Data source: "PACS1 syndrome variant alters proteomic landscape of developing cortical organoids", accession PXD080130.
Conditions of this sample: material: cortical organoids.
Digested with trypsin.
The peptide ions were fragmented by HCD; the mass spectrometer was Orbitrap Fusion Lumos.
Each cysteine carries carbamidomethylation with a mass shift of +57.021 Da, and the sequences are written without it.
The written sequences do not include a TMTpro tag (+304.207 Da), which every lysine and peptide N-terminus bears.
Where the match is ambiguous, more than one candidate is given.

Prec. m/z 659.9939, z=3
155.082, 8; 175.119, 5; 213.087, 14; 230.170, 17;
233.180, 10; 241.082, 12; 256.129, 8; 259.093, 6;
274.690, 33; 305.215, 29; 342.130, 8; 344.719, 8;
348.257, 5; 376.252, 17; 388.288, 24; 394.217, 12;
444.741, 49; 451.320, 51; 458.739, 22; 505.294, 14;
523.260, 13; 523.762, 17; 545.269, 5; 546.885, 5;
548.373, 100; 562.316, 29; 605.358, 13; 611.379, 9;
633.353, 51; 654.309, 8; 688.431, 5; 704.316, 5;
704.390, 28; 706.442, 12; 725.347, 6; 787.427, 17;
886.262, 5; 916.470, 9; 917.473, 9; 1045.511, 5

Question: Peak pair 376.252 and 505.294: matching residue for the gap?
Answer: The two peaks differ by 129.042; this matches glutamate (E), residue mass 129.043.

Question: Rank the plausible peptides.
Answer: AEGAAT(ph)EEEGTPK
Match probability: 0.99

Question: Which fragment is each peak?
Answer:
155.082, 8 [none]; 175.119, 5 [none]; 213.087, 14 [none]; 230.170, 17 [none];
233.180, 10 [none]; 241.082, 12 [int EE-H2O]; 256.129, 8 [int GTP]; 259.093, 6 [int EE];
274.690, 33 [y2²⁺]; 305.215, 29 [tag ion]; 342.130, 8 [none]; 344.719, 8 [y4-H2O²⁺];
348.257, 5 [a1]; 376.252, 17 [b1]; 388.288, 24 [none]; 394.217, 12 [none];
444.741, 49 [none]; 451.320, 51 [y1]; 458.739, 22 [none]; 505.294, 14 [b2];
523.260, 13 [none]; 523.762, 17 [none]; 545.269, 5 [none]; 546.885, 5 [none];
548.373, 100 [y2]; 562.316, 29 [b3]; 605.358, 13 [a4]; 611.379, 9 [none];
633.353, 51 [b4]; 654.309, 8 [none]; 688.431, 5 [y4-H2O]; 704.316, 5 [none];
704.390, 28 [b5]; 706.442, 12 [y4]; 725.347, 6 [none]; 787.427, 17 [b6-H3PO4];
886.262, 5 [none]; 916.470, 9 [b7-H3PO4]; 917.473, 9 [b7-H3PO4+i]; 1045.511, 5 [b8-H3PO4]

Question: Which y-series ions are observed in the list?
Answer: y1, y2 and y4.